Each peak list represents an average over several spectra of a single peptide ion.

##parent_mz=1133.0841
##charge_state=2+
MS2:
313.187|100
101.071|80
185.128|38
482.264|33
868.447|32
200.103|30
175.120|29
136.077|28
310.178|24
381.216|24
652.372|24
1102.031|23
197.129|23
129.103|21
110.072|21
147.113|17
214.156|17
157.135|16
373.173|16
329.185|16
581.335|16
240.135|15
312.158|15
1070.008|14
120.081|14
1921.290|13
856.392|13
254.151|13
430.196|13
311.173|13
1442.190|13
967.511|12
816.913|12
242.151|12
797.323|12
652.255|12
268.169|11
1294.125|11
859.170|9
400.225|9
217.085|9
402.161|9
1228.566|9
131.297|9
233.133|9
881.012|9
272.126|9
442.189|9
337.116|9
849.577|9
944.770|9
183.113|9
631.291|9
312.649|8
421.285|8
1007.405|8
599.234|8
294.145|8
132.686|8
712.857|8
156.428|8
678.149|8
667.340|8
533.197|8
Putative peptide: LAQISGLDANSEVVSEAVTAYK
Match probability: 0.90
Runners-up: -
Elemental formula: C98H161N25O36; Calculated mass: 2264.1536 Da; Intensity explained: 51%; Protein: Mannitol-1-phosphate 5-dehydrogenase (mtlD, P09424); Protein positions: 358-379; Protein's organism: Escherichia coli; Order not fixed by the main ion series: L1-A2, I4-V13, S15-E16
Annotation: 101.071 -> Q immonium | 129.103 -> y1-18 | 136.077 -> Y immonium | 147.113 -> y1 | 157.135 -> a2 | 185.128 -> b2 | 310.178 -> y2 | 311.173 -> internal QIS-18 | 313.187 -> b3 | 329.185 -> internal QIS | 373.173 -> internal SGLD | 381.216 -> y3 | 400.225 -> internal AQIS | 402.161 -> internal ANSE | 430.196 -> internal NSEV | 482.264 -> y4 | 581.335 -> y5 | 652.372 -> y6 | 868.447 -> y8 | 967.511 -> y9

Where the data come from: The biological material was derived from Escherichia coli. Fragmentation mode: HCD.